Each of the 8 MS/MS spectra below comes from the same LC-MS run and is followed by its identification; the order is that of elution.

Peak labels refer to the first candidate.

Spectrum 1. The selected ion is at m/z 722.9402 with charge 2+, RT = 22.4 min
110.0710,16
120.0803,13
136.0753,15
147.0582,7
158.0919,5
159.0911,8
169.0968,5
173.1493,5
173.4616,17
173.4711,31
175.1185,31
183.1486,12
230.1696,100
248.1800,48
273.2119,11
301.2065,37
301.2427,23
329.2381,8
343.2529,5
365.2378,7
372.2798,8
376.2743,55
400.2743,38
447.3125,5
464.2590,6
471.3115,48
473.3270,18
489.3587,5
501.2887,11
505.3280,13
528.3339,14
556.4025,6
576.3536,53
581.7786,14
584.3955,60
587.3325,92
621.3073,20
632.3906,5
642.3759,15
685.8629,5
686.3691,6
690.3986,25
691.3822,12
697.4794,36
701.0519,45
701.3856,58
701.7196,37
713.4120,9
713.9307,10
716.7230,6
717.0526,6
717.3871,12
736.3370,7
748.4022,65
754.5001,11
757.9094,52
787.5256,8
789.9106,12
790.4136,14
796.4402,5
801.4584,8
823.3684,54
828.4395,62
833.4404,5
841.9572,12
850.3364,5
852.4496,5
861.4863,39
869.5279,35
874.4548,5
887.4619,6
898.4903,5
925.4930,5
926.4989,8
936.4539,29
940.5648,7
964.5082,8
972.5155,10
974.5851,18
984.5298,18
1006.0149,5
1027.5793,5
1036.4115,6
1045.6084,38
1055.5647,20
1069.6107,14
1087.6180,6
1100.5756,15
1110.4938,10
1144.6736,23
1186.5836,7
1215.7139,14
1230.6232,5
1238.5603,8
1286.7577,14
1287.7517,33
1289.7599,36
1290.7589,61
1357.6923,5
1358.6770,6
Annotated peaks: y1 +K[+229.1629] = 376.2743 | y3 +AE = 576.3536 | y4 +D = 691.3822 | y5 +G = 748.4022 | y6 +I = 861.4863 | y8 +AL = 1045.6084 | y9 +V = 1144.6736 | b1 +[+229.1629]-A = 301.2065 | b2 +V = 400.2743 | b3 +A = 471.3115 | b4 +L = 584.3955 | b5 +I = 697.4794 | b6 +G = 754.5001 | b7 +D = 869.5279 | b8 +A = 940.5648 | b9 +E = 1069.6107 | a1 = 273.2119 | a2 = 372.2798 | a4 = 556.4025 | precursor-18(2+) = 713.9307 | whole tag = 230.1696
Proposed peptides:
#1 [+229.1629]-AVALIGDAEK[+229.1629] (very strong, 99%)
Mods: a TMT 6/10/11-plex tag on the N-terminus and a TMT 6/10/11-plex tag on K10; Chemical formula: C59[13C]8H115N13[15N]2O19; Species: Chaetomium thermophilum; Measured neutral mass: 1443.866 Da

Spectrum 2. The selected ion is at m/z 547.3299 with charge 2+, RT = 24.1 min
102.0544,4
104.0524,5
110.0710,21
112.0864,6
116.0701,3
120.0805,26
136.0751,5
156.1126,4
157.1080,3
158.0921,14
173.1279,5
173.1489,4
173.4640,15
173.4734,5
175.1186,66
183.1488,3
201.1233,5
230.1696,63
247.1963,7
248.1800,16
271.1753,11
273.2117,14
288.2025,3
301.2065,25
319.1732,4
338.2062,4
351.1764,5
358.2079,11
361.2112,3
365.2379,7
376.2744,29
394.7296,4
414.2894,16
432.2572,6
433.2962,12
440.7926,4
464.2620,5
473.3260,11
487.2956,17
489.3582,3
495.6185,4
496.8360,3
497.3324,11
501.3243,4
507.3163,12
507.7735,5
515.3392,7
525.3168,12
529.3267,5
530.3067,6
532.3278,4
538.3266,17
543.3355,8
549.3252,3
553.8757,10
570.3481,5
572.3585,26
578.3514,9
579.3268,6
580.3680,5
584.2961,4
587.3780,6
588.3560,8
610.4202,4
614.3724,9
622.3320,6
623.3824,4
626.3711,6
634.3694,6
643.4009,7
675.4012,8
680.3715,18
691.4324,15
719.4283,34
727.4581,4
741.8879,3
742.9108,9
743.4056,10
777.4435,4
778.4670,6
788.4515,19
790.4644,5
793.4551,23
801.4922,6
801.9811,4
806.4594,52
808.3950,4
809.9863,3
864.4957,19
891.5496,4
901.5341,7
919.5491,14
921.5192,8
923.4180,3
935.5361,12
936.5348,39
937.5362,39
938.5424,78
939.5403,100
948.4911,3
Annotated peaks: y1 +R = 175.1186 | y2 +L = 288.2025 | y5 +GFS = 579.3268 | y6 +T = 680.3715 | y7 +L = 793.4551 | b1 +[+229.1629]-A = 301.2065 | b2 +L = 414.2894 | b3 +T = 515.3392 | b4 +G = 572.3585 | b5 +F = 719.4283 | b6 +S = 806.4594 | b7 +L = 919.5491 | y1-18 = 157.1080 | y1-17 = 158.0921 | y2-17 = 271.1753 | y3-17 = 358.2079 | b3-18 = 497.3324 | b6-18 = 788.4515 | b7-18 = 901.5341 | a1 = 273.2117 | a5 = 691.4324 | a6 = 778.4670 | a7 = 891.5496 | precursor-18(2+) = 538.3266 | R-17 immonium = 112.0864 | F immonium = 120.0805 | whole tag = 230.1696
Proposed peptides:
#1 [+229.1629]-ALTGFSLR (very strong, 99%)
Mods: a TMT 6/10/11-plex tag on the N-terminus; Chemical formula: C47[13C]4H85N12[15N]O13; Species: Chaetomium thermophilum; Measured neutral mass: 1092.645 Da

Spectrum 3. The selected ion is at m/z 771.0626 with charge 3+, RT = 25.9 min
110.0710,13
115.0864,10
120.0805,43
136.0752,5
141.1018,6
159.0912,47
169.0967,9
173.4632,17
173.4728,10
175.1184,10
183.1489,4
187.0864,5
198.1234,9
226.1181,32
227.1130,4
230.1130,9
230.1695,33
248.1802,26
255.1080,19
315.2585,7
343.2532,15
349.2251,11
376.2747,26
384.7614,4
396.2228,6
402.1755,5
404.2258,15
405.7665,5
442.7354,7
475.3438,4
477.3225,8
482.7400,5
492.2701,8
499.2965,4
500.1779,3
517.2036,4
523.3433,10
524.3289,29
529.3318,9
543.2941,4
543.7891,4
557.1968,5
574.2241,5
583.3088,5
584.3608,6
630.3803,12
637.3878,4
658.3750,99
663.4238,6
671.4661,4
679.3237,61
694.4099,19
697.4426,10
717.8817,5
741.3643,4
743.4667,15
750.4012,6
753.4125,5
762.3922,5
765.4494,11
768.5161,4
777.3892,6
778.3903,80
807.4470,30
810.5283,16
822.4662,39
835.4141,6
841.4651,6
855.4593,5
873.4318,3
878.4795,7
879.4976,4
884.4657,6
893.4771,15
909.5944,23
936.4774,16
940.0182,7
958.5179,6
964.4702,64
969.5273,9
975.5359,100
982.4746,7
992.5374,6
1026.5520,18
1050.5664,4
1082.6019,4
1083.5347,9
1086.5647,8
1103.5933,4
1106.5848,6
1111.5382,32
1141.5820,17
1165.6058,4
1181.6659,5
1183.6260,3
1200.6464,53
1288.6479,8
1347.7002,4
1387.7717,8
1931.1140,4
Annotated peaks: y1 +R = 175.1184 | y4 +HVL = 524.3289 | y7 +PAD = 807.4470 | y7(2+) = 404.2258 | y8 +A = 878.4795 | y9 +P = 975.5359 | y10 +Q = 1103.5933 | y11 +P = 1200.6464 | b5 = 679.3237 | b6 +V = 778.3903 | b7 +W = 964.4702 | b8 +F = 1111.5382 | y10-17 = 1086.5647 | y10-18(2+) = 543.2941 | y10-17(2+) = 543.7891 | y11-17 = 1183.6260 | a6 = 750.4012 | a7 = 936.4774 | internal-PA-28 = 141.1018 | internal-PA = 169.0967 | internal-PQ-28 = 198.1234 | internal-PQ = 226.1181 | H immonium = 110.0710 | F immonium = 120.0805 | Y immonium = 136.0752 | W immonium = 159.0912 | whole tag = 230.1695
Proposed peptides:
#1 [+229.1629]-GYGGDVWFPQPAPADHVLR (very strong, 99%)
Mods: a TMT 6/10/11-plex tag on the N-terminus; Chemical formula: C105[13C]4H156N27[15N]O28; Species: Chaetomium thermophilum; Measured neutral mass: 2310.166 Da

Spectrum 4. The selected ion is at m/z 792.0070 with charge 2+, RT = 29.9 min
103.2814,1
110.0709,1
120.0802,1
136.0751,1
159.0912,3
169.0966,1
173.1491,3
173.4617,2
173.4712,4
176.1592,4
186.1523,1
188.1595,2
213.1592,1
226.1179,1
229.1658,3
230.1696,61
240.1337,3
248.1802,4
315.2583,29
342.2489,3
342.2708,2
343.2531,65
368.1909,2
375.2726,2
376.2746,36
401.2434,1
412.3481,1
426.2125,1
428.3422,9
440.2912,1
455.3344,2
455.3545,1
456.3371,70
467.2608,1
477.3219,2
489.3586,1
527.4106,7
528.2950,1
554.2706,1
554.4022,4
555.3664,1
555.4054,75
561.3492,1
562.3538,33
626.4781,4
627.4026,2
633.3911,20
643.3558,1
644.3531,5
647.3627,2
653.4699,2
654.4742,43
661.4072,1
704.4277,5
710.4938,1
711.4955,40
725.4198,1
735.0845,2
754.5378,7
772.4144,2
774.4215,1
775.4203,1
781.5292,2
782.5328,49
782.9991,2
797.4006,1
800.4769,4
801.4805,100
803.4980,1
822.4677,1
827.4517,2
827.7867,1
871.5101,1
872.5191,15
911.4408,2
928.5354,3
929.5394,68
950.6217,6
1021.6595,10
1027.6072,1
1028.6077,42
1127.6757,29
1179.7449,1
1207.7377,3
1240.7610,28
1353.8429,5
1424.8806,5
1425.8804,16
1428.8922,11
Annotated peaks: y1 +K[+229.1629] = 376.2746 | y2 +W = 562.3538 | y3 +A = 633.3911 | y4 +A = 704.4277 | y5 +P = 801.4805 | y5(2+) = 401.2434 | y6 +A = 872.5191 | y7 +G = 929.5394 | y8 +V = 1028.6077 | y9 +V = 1127.6757 | y10 +I = 1240.7610 | b1 +[+229.1629]-I = 343.2531 | b2 +I = 456.3371 | b3 +V = 555.4054 | b4 +V = 654.4742 | b5 +G = 711.4955 | b6 +A = 782.5328 | b8 +PA = 950.6217 | b9 +A = 1021.6595 | b10 +W = 1207.7377 | a1 = 315.2583 | a2 = 428.3422 | a3 = 527.4106 | a4 = 626.4781 | a6 = 754.5378 | a10 = 1179.7449 | precursor-18(2+) = 782.9991 | internal-AP = 169.0966 | internal-IV = 213.1592 | internal-GAP = 226.1179 | internal-APA = 240.1337 | internal-PAAW = 426.2125 | W immonium = 159.0912 | whole tag = 230.1696
Proposed peptides:
#1 [+229.1629]-IIVVGAPAAWK[+229.1629] (very strong, 99%)
Mods: a TMT 6/10/11-plex tag on the N-terminus and a TMT 6/10/11-plex tag on K11; Chemical formula: C71[13C]8H129N15[15N]2O16; Species: Chaetomium thermophilum; Measured neutral mass: 1581.999 Da

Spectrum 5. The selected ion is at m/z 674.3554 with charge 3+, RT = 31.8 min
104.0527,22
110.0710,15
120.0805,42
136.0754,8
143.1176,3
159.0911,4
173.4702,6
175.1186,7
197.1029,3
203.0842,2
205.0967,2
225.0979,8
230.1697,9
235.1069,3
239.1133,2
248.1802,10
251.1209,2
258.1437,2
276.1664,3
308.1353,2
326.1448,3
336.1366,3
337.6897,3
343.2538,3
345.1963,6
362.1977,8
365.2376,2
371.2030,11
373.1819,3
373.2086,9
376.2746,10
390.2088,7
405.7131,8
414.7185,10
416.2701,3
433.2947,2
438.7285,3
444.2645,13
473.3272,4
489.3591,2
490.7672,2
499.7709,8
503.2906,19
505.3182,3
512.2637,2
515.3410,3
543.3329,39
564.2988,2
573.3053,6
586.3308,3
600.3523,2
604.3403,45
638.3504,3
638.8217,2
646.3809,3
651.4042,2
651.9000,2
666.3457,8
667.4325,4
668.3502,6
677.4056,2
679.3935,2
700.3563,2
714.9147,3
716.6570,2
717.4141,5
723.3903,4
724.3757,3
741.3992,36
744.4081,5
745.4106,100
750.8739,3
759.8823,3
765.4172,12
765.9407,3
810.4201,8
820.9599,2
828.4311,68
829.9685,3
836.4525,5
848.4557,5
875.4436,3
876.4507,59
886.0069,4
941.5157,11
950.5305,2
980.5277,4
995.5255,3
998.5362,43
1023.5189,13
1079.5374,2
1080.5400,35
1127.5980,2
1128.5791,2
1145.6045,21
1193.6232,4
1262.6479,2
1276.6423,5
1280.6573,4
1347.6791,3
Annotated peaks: y1 +R = 175.1186 | y2 +T = 276.1664 | y3 +N = 390.2088 | y4 +I = 503.2906 | y5 +T = 604.3403 | y6 +H = 741.3992 | y6(2+) = 371.2030 | y7 +S = 828.4311 | y7(2+) = 414.7185 | y8 +I = 941.5157 | y9 +G = 998.5362 | y9(2+) = 499.7709 | y10 +F = 1145.6045 | y10(2+) = 573.3053 | y11 +M = 1276.6423 | y11(2+) = 638.8217 | y12 +A = 1347.6791 | b1 +[+229.1629]-D = 345.1963 | b2 +V = 444.2645 | b3 +V = 543.3329 | b5 +MA = 745.4106 | b6 +M = 876.4507 | b7 +F = 1023.5189 | b8 +G = 1080.5400 | b9 +I = 1193.6232 | b10 +S = 1280.6573 | b12(2+) +HT = 759.8823 | y3-17 = 373.1819 | y5-18 = 586.3308 | y6-18 = 723.3903 | y6-17 = 724.3757 | y6-18(2+) = 362.1977 | y7-18 = 810.4201 | y7-18(2+) = 405.7131 | y9-18 = 980.5277 | y9-18(2+) = 490.7672 | y10-18 = 1127.5980 | y10-17 = 1128.5791 | y10-18(2+) = 564.2988 | b10-18 = 1262.6479 | b11-18(2+) = 700.3563 | b12-18(2+) = 750.8739 | a2 = 416.2701 | a3 = 515.3410 | a5 = 717.4141 | a6 = 848.4557 | a7 = 995.5255 | precursor-18(3+) = 668.3502 | internal-SH-28 = 197.1029 | internal-MA = 203.0842 | internal-FG = 205.0967 | internal-SH = 225.0979 | internal-HT = 239.1133 | internal-GIS = 258.1437 | internal-SHT-18 = 308.1353 | internal-SHT = 326.1448 | internal-MFG = 336.1366 | M immonium = 104.0527 | H immonium = 110.0710 | F immonium = 120.0805 | whole tag = 230.1697
Proposed peptides:
#1 [+229.1629]-DVVMAMFGISHTINTR (very strong, 99%)
Mods: a TMT 6/10/11-plex tag on the N-terminus; Chemical formula: C85[13C]4H146N23[15N]O25S2; Species: Chaetomium thermophilum; Measured neutral mass: 2020.044 Da

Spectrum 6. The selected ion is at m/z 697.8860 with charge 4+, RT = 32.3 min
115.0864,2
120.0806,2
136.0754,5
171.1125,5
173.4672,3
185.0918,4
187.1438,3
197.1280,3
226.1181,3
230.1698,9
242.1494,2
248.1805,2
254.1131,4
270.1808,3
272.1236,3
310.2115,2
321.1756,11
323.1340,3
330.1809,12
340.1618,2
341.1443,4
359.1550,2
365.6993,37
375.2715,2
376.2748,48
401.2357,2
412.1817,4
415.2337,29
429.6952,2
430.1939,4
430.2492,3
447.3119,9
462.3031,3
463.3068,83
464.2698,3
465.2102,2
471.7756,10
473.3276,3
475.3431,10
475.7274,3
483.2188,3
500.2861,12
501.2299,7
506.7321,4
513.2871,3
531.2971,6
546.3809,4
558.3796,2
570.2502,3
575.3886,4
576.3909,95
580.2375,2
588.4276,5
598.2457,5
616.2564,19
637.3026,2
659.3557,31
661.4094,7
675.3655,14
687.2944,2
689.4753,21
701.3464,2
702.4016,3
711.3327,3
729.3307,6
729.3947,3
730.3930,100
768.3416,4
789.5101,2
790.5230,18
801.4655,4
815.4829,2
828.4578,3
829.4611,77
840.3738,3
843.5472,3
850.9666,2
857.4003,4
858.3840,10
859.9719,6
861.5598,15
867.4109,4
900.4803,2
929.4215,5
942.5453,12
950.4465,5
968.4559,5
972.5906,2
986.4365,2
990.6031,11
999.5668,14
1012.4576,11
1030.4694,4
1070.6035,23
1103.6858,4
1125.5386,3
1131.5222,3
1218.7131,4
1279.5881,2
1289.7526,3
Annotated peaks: y1 +K[+229.1629] = 376.2748 | y2 +S = 463.3068 | y3 +L = 576.3909 | y4 +I = 689.4753 | y5 +T = 790.5230 | y6 +A = 861.5598 | y7 +E = 990.6031 | y8 +L = 1103.6858 | y9 +D = 1218.7131 | y10 +A = 1289.7526 | y15(2+) = 859.9719 | b2 +[+229.1629]-EA = 430.2492 | b3 +T = 531.2971 | b4 +Q = 659.3557 | b5 +A = 730.3930 | b6 +V = 829.4611 | b7 +I = 942.5453 | b8 +G = 999.5668 | b9 +A = 1070.6035 | y3-18 = 558.3796 | y6-18 = 843.5472 | y7-18 = 972.5906 | y15-18(2+) = 850.9666 | b3-18 = 513.2871 | a5 = 702.4016 | a6 = 801.4655 | internal-AV = 171.1125 | internal-PS = 185.0918 | internal-GAP = 226.1181 | internal-IGA = 242.1494 | internal-PSS-18 = 254.1131 | internal-VIG = 270.1808 | internal-PSS = 272.1236 | internal-PSSS = 359.1550 | internal-PSSSA = 430.1939 | internal-PSSSAA = 501.2299 | whole tag = 230.1698
Proposed peptides:
#1 [+229.1629]-EATQAVIGAPSSSAADLEATILSK[+229.1629] (very strong, 99%)
Mods: a TMT 6/10/11-plex tag on the N-terminus and a TMT 6/10/11-plex tag on K24; Chemical formula: C115[13C]8H208N28[15N]2O42; Species: Chaetomium thermophilum; Measured neutral mass: 2787.515 Da

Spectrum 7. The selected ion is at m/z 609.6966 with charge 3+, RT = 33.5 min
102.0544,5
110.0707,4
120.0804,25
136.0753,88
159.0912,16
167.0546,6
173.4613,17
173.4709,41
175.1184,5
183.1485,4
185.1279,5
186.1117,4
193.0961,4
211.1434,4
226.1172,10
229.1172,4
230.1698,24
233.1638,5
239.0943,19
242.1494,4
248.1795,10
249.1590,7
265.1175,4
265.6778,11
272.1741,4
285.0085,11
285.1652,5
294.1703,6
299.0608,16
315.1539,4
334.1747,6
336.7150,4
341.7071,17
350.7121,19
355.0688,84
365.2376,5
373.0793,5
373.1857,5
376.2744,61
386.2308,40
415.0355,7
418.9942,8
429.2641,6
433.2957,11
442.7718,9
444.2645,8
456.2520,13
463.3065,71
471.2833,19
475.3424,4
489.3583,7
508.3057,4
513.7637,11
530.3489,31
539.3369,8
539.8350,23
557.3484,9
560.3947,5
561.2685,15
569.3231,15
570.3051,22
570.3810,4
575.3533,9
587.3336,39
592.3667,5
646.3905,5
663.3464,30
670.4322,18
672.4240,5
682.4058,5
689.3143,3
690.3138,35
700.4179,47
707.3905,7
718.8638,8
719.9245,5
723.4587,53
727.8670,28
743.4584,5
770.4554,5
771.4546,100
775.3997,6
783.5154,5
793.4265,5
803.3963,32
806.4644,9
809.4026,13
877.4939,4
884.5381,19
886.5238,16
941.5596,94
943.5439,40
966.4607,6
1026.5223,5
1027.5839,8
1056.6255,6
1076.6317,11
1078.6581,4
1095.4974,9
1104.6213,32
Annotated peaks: y1 +K[+229.1629] = 376.2744 | y2 +S = 463.3065 | y4 +IF = 723.4587 | y5 +Y = 886.5238 | y6 +G = 943.5439 | y7 +L = 1056.6255 | b3 +[+229.1629]-AGA = 429.2641 | b5 +GT = 587.3336 | b6 +L = 700.4179 | b7 +A = 771.4546 | b8 +L = 884.5381 | b9 +G = 941.5596 | b10 +Y = 1104.6213 | y3-18 = 592.3667 | b5-18 = 569.3231 | b6-18 = 682.4058 | a6 = 672.4240 | a7 = 743.4584 | a10 = 1076.6317 | internal-LA = 185.1279 | internal-ALG = 242.1494 | internal-LGY = 334.1747 | F immonium = 120.0804 | Y immonium = 136.0753 | whole tag = 230.1698
Proposed peptides:
#1 [+229.1629]-AGAGTLALGYIFSK[+229.1629] (very strong, 99%)
Mods: a TMT 6/10/11-plex tag on the N-terminus and a TMT 6/10/11-plex tag on K14; Chemical formula: C80[13C]8H141N17[15N]2O22; Species: Chaetomium thermophilum; Measured neutral mass: 1826.068 Da

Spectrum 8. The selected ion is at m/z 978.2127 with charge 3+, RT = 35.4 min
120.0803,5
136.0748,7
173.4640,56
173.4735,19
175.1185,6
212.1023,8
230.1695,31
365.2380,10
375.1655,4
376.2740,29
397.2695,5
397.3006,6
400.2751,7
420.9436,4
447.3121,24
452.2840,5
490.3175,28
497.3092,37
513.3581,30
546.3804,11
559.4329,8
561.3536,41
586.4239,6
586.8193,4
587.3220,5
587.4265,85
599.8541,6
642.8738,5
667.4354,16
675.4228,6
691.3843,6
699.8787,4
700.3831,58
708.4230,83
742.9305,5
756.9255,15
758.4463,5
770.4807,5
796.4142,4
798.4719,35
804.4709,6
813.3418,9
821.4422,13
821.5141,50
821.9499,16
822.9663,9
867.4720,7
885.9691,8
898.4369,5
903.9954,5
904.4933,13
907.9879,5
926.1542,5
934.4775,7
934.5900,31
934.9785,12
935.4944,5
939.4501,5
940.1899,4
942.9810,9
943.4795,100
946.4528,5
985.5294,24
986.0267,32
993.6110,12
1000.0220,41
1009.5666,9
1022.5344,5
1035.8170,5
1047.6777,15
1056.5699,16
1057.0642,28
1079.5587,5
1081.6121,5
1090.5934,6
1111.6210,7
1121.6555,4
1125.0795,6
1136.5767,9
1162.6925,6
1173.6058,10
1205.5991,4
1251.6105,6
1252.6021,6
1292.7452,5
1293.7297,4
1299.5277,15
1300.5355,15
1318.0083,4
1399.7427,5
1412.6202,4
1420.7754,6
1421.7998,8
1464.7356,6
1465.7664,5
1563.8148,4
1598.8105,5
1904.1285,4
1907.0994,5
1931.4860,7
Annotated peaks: y1 +K[+229.1629] = 376.2740 | y2 +N = 490.3175 | y3 +A = 561.3536 | y4 +F = 708.4230 | y5 +I = 821.5141 | y6 +L = 934.5900 | y7 +L = 1047.6777 | y8 +D = 1162.6925 | y10 +EE = 1420.7754 | y18(2+) = 1125.0795 | y19(2+) +P = 1173.6058 | b1 +[+229.1629]-K[+229.1629] = 587.4265 | b5 = 993.6110 | b5(2+) = 497.3092 | b8(2+) +GFS = 642.8738 | b9(2+) +D = 700.3831 | b10(2+) +I = 756.9255 | b11(2+) +E = 821.4422 | b12(2+) +E = 885.9691 | b13(2+) +D = 943.4795 | b14(2+) +L = 1000.0220 | b15(2+) +L = 1056.5699 | b13-18(2+) = 934.4775 | a1 = 559.4329 | F immonium = 120.0803 | whole tag = 230.1695 | b11(2+) M+1 = 821.9499 | b13-18(2+) M+1 = 934.9785 | b15(2+) M+1 = 1057.0642
Proposed peptides:
#1 [+229.1629]-K[+229.1629]PPPDGFSDIEEDLLIFANK[+229.1629] (very strong, 99%)
Mods: a TMT 6/10/11-plex tag on the N-terminus, a TMT 6/10/11-plex tag on K1 and a TMT 6/10/11-plex tag on K20; Chemical formula: C127[13C]12H217N26[15N]3O39; Species: Chaetomium thermophilum; Measured neutral mass: 2931.616 Da

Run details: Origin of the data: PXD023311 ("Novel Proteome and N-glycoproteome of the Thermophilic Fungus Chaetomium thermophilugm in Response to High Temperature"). Sampled organism(s): Thermochaetoides thermophila. Sample details: strain: CGMCC 3.17990; material: mycelium; medium: CCM medium; time: 3 days growth; temperature: 30, 50 and 55 °C mixed in one TMT set; fraction: 18. Proteolysis: trypsin. Tandem mass spectra were obtained on Q Exactive Plus by means of HCD fragmentation.